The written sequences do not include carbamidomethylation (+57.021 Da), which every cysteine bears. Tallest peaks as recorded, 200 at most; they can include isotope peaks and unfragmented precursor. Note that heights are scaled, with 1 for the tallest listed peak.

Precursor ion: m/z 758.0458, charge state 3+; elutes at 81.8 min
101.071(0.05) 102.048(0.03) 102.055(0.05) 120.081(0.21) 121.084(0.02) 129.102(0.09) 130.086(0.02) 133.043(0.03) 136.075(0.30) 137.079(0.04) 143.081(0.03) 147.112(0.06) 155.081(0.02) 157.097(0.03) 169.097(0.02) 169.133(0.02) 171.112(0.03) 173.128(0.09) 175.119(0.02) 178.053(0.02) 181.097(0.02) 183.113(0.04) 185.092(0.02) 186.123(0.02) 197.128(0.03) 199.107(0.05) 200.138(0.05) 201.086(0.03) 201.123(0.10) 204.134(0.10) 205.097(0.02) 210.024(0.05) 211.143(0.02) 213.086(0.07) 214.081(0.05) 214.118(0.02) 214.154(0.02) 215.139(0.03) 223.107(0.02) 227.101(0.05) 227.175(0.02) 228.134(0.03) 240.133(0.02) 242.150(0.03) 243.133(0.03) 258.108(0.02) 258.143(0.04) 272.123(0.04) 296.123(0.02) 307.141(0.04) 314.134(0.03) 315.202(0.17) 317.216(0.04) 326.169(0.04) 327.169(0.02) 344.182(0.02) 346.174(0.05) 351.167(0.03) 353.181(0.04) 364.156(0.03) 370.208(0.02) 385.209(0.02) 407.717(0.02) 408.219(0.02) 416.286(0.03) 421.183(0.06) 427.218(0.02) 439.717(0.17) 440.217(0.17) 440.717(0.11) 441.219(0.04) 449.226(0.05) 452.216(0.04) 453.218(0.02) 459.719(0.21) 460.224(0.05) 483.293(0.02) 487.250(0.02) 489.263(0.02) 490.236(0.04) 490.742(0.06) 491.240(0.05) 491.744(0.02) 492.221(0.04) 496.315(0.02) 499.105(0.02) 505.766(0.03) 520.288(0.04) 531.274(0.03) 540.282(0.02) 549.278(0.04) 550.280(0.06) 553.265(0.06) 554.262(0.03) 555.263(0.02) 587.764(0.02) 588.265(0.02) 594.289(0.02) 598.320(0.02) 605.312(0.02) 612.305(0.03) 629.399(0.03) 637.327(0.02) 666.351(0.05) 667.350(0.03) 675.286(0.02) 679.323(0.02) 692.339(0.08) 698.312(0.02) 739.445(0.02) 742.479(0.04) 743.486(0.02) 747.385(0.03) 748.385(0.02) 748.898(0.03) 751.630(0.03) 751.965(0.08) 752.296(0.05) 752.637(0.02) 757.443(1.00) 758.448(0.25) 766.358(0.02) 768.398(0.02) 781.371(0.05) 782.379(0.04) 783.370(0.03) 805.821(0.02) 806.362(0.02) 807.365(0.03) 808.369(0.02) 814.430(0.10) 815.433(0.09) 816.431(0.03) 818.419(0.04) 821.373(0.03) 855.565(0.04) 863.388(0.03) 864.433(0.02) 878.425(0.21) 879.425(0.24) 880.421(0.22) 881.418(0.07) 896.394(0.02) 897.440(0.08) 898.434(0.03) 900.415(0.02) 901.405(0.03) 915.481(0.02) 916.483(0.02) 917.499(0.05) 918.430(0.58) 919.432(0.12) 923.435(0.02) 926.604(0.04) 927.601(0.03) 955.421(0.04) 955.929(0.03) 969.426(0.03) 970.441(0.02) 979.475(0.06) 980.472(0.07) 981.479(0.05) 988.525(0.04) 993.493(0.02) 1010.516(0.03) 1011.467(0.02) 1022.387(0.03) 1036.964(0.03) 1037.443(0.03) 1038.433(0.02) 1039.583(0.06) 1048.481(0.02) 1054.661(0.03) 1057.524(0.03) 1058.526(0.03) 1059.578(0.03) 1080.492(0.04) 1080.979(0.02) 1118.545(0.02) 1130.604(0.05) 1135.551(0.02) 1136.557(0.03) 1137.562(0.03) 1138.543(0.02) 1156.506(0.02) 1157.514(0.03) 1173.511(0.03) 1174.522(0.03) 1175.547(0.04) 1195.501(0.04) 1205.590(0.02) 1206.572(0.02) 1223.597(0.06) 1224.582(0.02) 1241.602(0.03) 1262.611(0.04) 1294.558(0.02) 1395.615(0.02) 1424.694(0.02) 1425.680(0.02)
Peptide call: QLQLNGNELSGSIPESLANCK
Est. probability: 99%
Chemical formula: C94H158N28O35S
Calculated monoisotopic mass: 2271.1165 Da
Mass error: -0.4 ppm
Backbone bonds with an ion: 17 of 20
Protein match: Uncharacterized protein (AXG93_1864s1120, A0A176WR33)
Location: 577-597
Organism: Marchantia polymorpha
Measured neutral mass: 2271.116 Da
Order taken from the database: Q1-L2, N5-N7
Fragment annotation: 101.07 [a1]; 102.06 [imm. E]; 129.10 [y1-18]; 130.09 [y1-17]; 133.04 [imm. C(cam)]; 147.11 [y1]; 214.15 [a2]; 240.13 [int. LSG-18]; 242.15 [b2]; 258.14 [int. LSG]; 296.12 [int. PES-18]; 307.14 [y2]; 314.13 [int. PES]; 353.18 [b3-17]; 370.21 [b3]; 421.18 [y3]; 427.22 [int. SIPE]; 459.72 [y8^2]; 460.22 [y8^2 isotope]; 483.29 [b4]; 492.22 [y4]; 605.31 [y5]; 637.33 [b6-17]; 692.34 [y6]; 768.40 [b7]; 821.37 [y7]; 879.43 [b8-18]; 880.42 [b8-18 isotope]; 881.42 [b8-18 2nd isotope]; 897.44 [b8]; 900.42 [y8-18]; 901.41 [y8-17]; 918.43 [y8]; 919.43 [y8 isotope]; 993.49 [b9-17]; 1010.52 [b9]; 1118.55 [y10]; 1136.56 [b11-18]; 1137.56 [b11-17]; 1175.55 [y11]; 1223.60 [b12-18]; 1224.58 [b12-17]; 1241.60 [b12]; 1262.61 [y12]

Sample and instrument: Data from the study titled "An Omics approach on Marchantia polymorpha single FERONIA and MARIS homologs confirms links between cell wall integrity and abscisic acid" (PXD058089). Sample source (organism): Marchantia polymorpha. The study compares Marchantia polymorpha knock-down mutants of the FERONIA homolog (Mpfer-1) and the MARIS homolog (Mpmri-1) with wild-type Tak-1 and Tak-2 by transcriptomics and proteomics. It asks how these cell wall integrity components regulate defense and abscisic acid responses. Experimental condition: run type: fraction series; material: thallus with rhizoids; pooled conditions: Tak-1, Tak-2, Mpfer-1, Mpmri-1; extract: strong cation exchange fractionation; fraction: SCX fraction 5. Enzyme used for proteolysis: trypsin. The mass spectrometer used was Q Exactive Plus, with HCD as the fragmentation method.